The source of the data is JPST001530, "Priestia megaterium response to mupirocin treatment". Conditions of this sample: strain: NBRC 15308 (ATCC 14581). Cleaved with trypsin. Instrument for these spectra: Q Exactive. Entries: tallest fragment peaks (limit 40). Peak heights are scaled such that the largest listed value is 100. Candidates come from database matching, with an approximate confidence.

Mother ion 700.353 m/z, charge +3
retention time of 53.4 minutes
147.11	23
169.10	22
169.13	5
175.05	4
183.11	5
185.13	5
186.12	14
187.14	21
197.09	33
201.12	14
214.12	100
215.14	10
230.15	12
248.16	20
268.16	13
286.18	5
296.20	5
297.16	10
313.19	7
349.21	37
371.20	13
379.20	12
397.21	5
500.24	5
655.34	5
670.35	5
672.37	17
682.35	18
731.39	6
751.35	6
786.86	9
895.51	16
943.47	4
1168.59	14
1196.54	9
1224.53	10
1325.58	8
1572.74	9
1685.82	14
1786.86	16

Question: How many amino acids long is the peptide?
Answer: 19 residues.

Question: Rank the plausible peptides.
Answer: VNVTLACTETGDRNYITTK
P(correct): 0.99
Runners-up: -

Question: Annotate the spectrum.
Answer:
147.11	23 y1
169.10	22 unassigned
169.13	5 unassigned
175.05	4 int. AC
183.11	5 int. VT-H2O
185.13	5 int. LA
186.12	14 a2
187.14	21 int. TL-CO
197.09	33 b2-NH3
201.12	14 int. VT
214.12	100 b2
215.14	10 int. TL
230.15	12 y2-H2O
248.16	20 y2
268.16	13 int. TLA-H2O
286.18	5 int. TLA
296.20	5 unassigned
297.16	10 unassigned
313.19	7 b3
349.21	37 y3
371.20	13 unassigned
379.20	12 unassigned
397.21	5 b4-NH3
500.24	5 unassigned
655.34	5 unassigned
670.35	5 unassigned
672.37	17 unassigned
682.35	18 unassigned
731.39	6 unassigned
751.35	6 y13²⁺
786.86	9 y14²⁺
895.51	16 y7
943.47	4 y17²⁺
1168.59	14 y10
1196.54	9 unassigned
1224.53	10 unassigned
1325.58	8 unassigned
1572.74	9 y14
1685.82	14 y15
1786.86	16 y16

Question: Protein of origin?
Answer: Large ribosomal subunit protein bL33 (rpmG, A0A0B6AB63), residues 3 to 21.

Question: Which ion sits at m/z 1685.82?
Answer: At m/z 1685.82: y15, corresponding to the last 15 residues (LACTETGDRNYITTK), charge 1+.